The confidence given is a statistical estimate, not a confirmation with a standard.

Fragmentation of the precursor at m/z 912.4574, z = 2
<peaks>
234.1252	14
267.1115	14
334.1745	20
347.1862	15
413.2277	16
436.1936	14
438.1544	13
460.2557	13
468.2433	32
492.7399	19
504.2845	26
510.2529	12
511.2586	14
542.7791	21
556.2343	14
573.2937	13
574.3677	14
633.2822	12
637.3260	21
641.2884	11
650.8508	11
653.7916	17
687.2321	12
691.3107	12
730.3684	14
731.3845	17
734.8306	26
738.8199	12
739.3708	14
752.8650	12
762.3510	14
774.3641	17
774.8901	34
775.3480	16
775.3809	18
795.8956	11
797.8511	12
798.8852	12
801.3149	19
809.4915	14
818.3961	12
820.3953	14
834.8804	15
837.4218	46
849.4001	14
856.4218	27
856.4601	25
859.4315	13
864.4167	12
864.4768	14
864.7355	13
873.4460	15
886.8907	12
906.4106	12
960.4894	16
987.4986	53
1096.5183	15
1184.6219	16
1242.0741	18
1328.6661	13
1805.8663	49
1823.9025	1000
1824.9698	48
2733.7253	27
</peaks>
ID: ELRETVQMPVMYAEK (prob. 90%)
Monoisotopic mass: 1822.8957 Da
Error: +2.5 ppm
Share of listed intensity explained: 60%
Backbone bonds with an ion: 8 of 14
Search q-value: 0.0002
Organism: Schizosaccharomyces pombe
Precursor neutral mass: 1822.900 Da
Stretches of unproven order: E1-V6, E14-K15
Annotated peaks:
ion	m/z
y3	347.19
y4	510.25
b4-NH3	511.26
b9 2+	542.78
y5	641.29
b12-H2O 2+	730.37
b12 2+	739.37
b13 2+	774.89
y7-NH3	820.40
y7	837.42
b7	856.46
b8	987.50
y9	1096.52
parent	1823.90

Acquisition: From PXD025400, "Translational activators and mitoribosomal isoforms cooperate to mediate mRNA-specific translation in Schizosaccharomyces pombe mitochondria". Organism: Schizosaccharomyces pombe 927. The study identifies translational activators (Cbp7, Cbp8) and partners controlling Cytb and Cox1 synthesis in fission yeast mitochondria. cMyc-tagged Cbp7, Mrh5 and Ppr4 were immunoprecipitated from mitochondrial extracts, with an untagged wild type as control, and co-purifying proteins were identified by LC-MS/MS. Recorded for this sample: material: mitochondria; extract: anti-cMyc immunoprecipitate. The sample was digested using trypsin. Note that the instrument was timsTOF Pro.